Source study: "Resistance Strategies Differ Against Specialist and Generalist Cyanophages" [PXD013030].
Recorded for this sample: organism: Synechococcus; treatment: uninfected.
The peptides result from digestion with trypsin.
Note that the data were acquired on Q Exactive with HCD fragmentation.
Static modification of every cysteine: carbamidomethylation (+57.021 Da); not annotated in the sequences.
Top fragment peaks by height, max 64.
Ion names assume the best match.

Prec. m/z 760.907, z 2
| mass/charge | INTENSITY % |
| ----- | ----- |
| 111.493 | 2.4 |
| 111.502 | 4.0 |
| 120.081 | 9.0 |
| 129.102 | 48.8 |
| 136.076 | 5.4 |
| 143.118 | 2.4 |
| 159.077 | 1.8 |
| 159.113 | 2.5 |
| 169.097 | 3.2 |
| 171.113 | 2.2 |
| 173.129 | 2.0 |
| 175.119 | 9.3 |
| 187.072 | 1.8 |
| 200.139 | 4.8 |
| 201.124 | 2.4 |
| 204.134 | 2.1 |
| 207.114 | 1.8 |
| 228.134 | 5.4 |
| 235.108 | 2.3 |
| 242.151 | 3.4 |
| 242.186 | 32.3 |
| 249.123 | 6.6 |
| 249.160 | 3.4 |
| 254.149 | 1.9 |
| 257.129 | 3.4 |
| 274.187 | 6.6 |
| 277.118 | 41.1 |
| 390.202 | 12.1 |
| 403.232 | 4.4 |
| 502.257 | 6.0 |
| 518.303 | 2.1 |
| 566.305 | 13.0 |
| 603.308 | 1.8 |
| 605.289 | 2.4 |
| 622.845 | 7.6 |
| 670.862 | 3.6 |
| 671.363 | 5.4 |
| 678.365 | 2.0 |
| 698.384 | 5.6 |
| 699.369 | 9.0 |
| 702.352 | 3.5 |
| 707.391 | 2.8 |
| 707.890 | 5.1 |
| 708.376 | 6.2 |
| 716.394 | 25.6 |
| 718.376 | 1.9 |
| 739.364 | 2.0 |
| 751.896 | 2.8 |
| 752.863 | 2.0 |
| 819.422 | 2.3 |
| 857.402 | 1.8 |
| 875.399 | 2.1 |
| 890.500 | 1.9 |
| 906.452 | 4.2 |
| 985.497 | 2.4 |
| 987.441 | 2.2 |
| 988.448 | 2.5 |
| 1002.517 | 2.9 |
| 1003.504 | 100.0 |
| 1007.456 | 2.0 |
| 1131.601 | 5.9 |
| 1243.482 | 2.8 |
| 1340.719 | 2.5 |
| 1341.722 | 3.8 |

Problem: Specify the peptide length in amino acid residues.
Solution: Residue count: 13.

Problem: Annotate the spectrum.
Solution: y1 +R (175.12); y2 +V (274.19); y3 +E (403.23); y5 +SD (605.29); y6 +I (718.38); y7 +T (819.42); y8 +S (906.45); y9 +P (1003.50); y9^2+ (502.26); y10 +K (1131.60); y10^2+ (566.31); y11^2+ +L (622.85); b2 +FE (277.12); b3 +L (390.20); y9-18 (985.50); y12-18^2+ (678.37); a2 (249.12); precursor-18^2+ (751.90); int IS-28 (173.13); int IS (201.12); int LK (242.19); imm. F (120.08)

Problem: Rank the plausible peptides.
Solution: FELKPSTISDEVR
How sure: very likely, 90%
Close rivals: -

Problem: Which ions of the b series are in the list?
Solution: b2 and b3.